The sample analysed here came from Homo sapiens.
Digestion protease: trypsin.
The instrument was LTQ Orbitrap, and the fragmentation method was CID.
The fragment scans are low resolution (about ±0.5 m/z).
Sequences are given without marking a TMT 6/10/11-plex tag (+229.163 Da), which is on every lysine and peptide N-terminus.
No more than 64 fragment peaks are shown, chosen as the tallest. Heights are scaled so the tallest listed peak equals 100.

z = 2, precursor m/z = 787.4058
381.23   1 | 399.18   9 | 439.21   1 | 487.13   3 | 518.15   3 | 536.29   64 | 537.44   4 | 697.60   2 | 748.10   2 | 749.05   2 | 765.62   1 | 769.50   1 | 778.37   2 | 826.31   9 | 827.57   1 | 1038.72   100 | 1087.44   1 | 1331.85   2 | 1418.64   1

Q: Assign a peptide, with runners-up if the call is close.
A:
1) EGAPIEPDPPVSH: high

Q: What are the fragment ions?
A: y4+ (439.21), y5+ (536.29), y7+ (748.10), b3+ (487.13), b5+ (697.60), b6+ (826.31), b8+ (1038.72), b12+ (1418.64), y5-H2O+ (518.15), b2-NH3+ (399.18), precursor-H2O++ (778.37), y5+ isotope (537.44)

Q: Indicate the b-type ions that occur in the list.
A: b3, b5, b6, b8 and b12.

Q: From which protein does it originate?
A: Serine/threonine-protein phosphatase PGAM5, mitochondrial (PGAM5, Q96HS1), residues 177 to 189.

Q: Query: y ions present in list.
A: y4, y5 and y7.

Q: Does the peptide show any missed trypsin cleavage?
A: There are none.